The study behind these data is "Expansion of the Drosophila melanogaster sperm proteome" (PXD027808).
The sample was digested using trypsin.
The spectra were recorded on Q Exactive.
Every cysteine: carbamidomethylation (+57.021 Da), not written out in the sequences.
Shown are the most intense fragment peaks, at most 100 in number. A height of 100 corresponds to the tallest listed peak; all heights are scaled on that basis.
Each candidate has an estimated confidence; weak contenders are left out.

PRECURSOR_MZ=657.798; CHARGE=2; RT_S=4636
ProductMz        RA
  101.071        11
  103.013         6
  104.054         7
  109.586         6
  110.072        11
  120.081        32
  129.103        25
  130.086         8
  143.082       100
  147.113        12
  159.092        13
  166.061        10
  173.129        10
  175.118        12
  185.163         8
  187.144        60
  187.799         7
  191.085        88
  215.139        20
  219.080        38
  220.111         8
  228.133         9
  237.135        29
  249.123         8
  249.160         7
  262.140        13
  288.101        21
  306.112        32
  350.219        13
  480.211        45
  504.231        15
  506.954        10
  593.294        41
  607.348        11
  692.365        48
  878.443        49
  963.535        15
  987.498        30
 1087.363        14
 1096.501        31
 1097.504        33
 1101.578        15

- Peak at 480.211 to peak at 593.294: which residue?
  The match is leucine or isoleucine (L/I): gap 113.083, residue mass 113.084.

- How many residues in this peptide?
  Length: 11 residues.

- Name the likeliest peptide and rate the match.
  SMSMWVISMDK (prob. 99%)

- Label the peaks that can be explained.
  104.054: immonium M
129.103: y1-H2O
130.086: y1-NH3
147.113: y1
159.092: immonium W
191.085: a2
219.080: b2
262.140: y2
288.101: b3-H2O
306.112: b3
480.211: y4
504.231: int SMWV
593.294: y5
692.365: y6
878.443: y7
1096.501: y9
1097.504: y9 M+1

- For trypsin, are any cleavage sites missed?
  None were missed.

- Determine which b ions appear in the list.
  b2 and b3.

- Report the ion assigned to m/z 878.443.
  The signal at m/z 878.443 corresponds to y7, namely the last 7 residues (WVISMDK), charge 1+.

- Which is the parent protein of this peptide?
  Dynein heavy chain at 16F (Dhc16F, Q9VWZ3), residues 2815 to 2825.